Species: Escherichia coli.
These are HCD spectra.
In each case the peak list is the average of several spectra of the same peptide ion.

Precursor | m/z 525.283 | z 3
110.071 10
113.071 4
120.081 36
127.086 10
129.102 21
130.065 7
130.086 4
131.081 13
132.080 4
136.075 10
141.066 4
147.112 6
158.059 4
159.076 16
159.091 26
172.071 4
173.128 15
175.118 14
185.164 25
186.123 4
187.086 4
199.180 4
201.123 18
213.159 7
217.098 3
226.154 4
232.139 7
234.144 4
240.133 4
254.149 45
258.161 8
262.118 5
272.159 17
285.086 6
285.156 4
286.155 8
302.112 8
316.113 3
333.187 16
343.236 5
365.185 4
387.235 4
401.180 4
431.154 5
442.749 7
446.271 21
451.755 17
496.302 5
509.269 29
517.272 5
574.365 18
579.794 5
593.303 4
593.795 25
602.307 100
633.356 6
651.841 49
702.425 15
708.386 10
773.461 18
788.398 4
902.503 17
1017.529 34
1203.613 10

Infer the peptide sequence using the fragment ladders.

The precursor ion at m/z 525.283 carries charge 3+, so its neutral mass is 1572.827 Da.

Reading from the C-terminal end, the y series starts at water plus a proton (19.018):
y1 175.118: +156.100 = R
y2 232.139: +57.021 = G
y3 333.187: +101.048 = T
y4 446.271: +113.084 = L/I
y5 574.365: +128.094 = K
y6 702.425: +128.060 = Q
y7 773.461: +71.036 = A
y8 902.503: +129.042 = E
y9 1017.529: +115.026 = D
y10 1203.613: +186.084 = W
Subtract the last y ion from the whole peptide (MH+): 370.22 = an unassigned stretch

Series: b; read from: N-terminus; start: a proton (1.007):
b2 159.076: +158.069 = perhaps A + S, or G + T (order unknown)
b3 272.159: +113.083 = L/I

b 272.159 plus y 1203.613 differs from the neutral mass plus two protons by 99.07 = V

Reading, N- to C-terminus: <gap 158.069>LVWDEAQKLTGR (unresolved stretches are given as masses). L is written for L/I.

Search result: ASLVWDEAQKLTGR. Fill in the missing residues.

158.069 Da is AS, whose residues add up to 158.069.
The peptide's calculated mass is 1572.826 Da.

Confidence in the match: 0.99
Interpreted peaks:
- y(1), 175.118
- y(2), 232.139
- y(3), 333.187
- y(4), 446.271
- y(5), 574.365
- y(6), 702.425
- y(7), 773.461
- y(7)^2, 387.235
- y(8), 902.503
- y(8)^2, 451.755
- y(9), 1017.529
- y(9)^2, 509.269
- y(10), 1203.613
- y(10)^2, 602.307
- y(11)^2, 651.841
- y(12)^2, 708.386
- b(2), 159.076
- b(3), 272.159
- y(8)-18^2, 442.749
- y(10)-18^2, 593.303
- y(10)-17^2, 593.795
- b(2)-18, 141.066
- b(3)-18, 254.149
- a(2), 131.081
- SL-28 internal, 173.128
- LV-28 internal, 185.164
- SL internal, 201.123
- LV internal, 213.159
- VW-28 internal, 258.161
- VW internal, 286.155
- WD internal, 302.112
- DEA internal, 316.113
- KLT internal, 343.236
- VWD internal, 401.180
- WDE internal, 431.154
- imm W, 159.091